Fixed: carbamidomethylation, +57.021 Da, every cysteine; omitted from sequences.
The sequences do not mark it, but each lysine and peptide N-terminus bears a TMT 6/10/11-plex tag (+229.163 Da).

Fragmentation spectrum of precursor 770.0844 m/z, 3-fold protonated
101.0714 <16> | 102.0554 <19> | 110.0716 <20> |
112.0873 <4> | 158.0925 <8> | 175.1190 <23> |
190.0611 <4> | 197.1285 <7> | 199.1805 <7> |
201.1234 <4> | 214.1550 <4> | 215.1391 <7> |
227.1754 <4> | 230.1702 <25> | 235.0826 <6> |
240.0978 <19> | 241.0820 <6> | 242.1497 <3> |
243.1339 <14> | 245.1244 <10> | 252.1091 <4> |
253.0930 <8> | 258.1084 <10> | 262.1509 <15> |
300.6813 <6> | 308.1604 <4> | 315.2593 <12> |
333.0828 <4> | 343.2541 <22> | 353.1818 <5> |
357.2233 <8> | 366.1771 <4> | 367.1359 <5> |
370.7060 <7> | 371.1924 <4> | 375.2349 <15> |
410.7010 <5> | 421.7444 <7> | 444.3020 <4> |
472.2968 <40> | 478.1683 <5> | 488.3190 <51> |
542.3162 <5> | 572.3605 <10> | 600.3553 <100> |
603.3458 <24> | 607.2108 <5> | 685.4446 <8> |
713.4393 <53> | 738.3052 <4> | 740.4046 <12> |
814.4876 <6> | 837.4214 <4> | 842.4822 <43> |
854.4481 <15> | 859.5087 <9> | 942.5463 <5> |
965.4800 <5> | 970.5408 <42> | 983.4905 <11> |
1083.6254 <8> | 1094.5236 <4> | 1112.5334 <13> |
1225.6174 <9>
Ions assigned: 101.0714 [imm(Q)]; 102.0554 [imm(E)]; 110.0716 [imm(H)]; 112.0873 [imm(R-NH3)]; 158.0925 [y1-NH3]; 175.1190 [y1]; 199.1805 [internal LL-CO]; 201.1234 [internal IS]; 214.1550 [internal QL-CO]; 215.1391 [internal LE-CO]; 227.1754 [internal LL]; 230.1702 [tag ion]; 240.0978 [internal EQ-H2O]; 242.1497 [internal QL]; 243.1339 [internal LE]; 245.1244 [y2-NH3]; 252.1091 [internal NH]; 253.0930 [internal HD]; 258.1084 [internal EQ]; 262.1509 [y2]; 315.2593 [a1]; 343.2541 [b1]; 353.1818 [internal EQL-H2O]; 357.2233 [y3-H2O]; 366.1771 [internal HDI]; 367.1359 [internal NHD]; 370.7060 [y6²⁺]; 371.1924 [internal EQL]; 375.2349 [y3]; 444.3020 [a2]; 472.2968 [b2]; 488.3190 [y4]; 572.3605 [a3]; 600.3553 [b3]; 603.3458 [y5]; 685.4446 [a4]; 713.4393 [b4]; 740.4046 [y6]; 814.4876 [a5]; 837.4214 [y7-NH3]; 842.4822 [b5]; 854.4481 [y7]; 942.5463 [a6]; 965.4800 [y8-H2O]; 970.5408 [b6]; 983.4905 [y8]; 1083.6254 [b7]; 1094.5236 [y9-H2O]; 1112.5334 [y9]; 1225.6174 [y10]
Top hit: IEQLEQLLEENHDIISR
Estimated probability: 99%
Alternatives: nothing close
Modified residues: only the fixed ones
Elemental formula: C97[13C]4H167N26[15N]O34
Share of listed intensity explained: 91%
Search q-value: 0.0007
Precursor neutral mass: 2307.231 Da

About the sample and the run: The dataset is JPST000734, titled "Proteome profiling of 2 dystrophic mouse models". Sample species: Mus musculus. Experimental condition: strain: C57BL/6 background; material: tibialis anterior muscle; health: mixed: healthy and Duchenne muscular dystrophy models; time: 16 weeks of age; multiplexed genotypes: wild type, mdx, mdx52 (3 mice each); fraction: IEF fraction 29. Enzyme used for proteolysis: trypsin. Measured on Q Exactive (HCD).